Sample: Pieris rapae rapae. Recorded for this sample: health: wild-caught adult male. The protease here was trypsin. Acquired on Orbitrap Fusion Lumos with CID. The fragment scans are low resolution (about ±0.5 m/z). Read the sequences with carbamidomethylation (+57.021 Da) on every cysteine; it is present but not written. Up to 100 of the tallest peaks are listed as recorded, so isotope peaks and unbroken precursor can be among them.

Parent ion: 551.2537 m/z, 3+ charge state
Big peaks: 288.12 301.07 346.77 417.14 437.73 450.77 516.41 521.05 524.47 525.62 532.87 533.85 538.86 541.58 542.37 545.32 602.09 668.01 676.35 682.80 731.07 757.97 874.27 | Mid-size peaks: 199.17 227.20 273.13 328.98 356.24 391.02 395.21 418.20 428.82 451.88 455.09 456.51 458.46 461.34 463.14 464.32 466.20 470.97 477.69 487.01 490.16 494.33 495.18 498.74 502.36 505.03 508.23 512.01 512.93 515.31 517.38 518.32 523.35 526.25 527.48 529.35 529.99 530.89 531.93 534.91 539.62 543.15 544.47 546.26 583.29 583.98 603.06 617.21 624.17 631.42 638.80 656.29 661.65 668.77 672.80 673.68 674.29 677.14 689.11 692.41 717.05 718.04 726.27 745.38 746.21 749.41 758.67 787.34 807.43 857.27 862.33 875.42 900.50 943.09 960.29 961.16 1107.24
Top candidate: HYWDENDFKELR
Assignment confidence: 0.99
Formula: C75H102N20O23
Share of listed intensity explained: 30%
Bond coverage: 10 of 11
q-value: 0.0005
Protein match: Uncharacterized protein (PIBRA_LOCUS9465, A0A9P0TQM9)
Neutral mass: 1650.739 Da
Interpreted peaks:
* 273.13 = y4 2+ or a2
* 288.12 = y2
* 301.07 = b2
* 346.77 = y5 2+
* 395.21 = y6-H2O 2+
* 417.14 = y3
* 418.20 = y3 isotope
* 461.34 = y7 2+
* 487.01 = b3
* 525.62 = y8 2+
* 583.29 = y9 2+
* 602.09 = b4
* 603.06 = b4 isotope
* 676.35 = y10 2+
* 682.80 = b10 2+
* 692.41 = y5
* 757.97 = y11 2+
* 807.43 = y6
* 960.29 = b7
* 961.16 = b7 isotope
* 1107.24 = b8